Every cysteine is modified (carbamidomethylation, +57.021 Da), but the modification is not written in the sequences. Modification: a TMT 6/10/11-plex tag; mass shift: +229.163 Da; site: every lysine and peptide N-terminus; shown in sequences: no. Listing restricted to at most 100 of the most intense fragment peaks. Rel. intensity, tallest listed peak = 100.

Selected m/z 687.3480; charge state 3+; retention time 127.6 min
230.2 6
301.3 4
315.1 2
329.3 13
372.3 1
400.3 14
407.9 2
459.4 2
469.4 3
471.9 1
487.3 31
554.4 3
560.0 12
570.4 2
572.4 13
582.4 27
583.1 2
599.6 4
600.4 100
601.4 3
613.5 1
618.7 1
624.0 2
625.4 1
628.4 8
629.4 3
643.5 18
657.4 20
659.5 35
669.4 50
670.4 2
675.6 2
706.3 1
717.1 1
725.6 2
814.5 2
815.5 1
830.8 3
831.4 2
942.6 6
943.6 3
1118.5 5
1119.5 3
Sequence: ADLVWQPWEDLESSR
Conf.: 0.90
Mods: only the fixed ones
Elemental formula: C90[13C]4H139N22[15N]O29
Precursor error: +0.4 ppm
Matched intensity: 10%
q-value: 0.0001
Taxon: Homo sapiens
Precursor neutral mass: 2059.022 Da
Stretches of unproven order: D2-V4, P7-R15
Marked peaks: 560.0 is y9++, 628.4 is b4+, 942.6 is b6+, 1118.5 is y9+, 301.3 is b1+, 1119.5 is y9+ isotope, 629.4 is b4+ isotope, 407.9 is b5++

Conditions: Sampled organism(s): Homo sapiens. Sample conditions: fraction: 5. Enzyme: trypsin. Spectra from Orbitrap Fusion Lumos, fragmentation method CID. Fragment masses are of low resolution, good to about 0.5 m/z.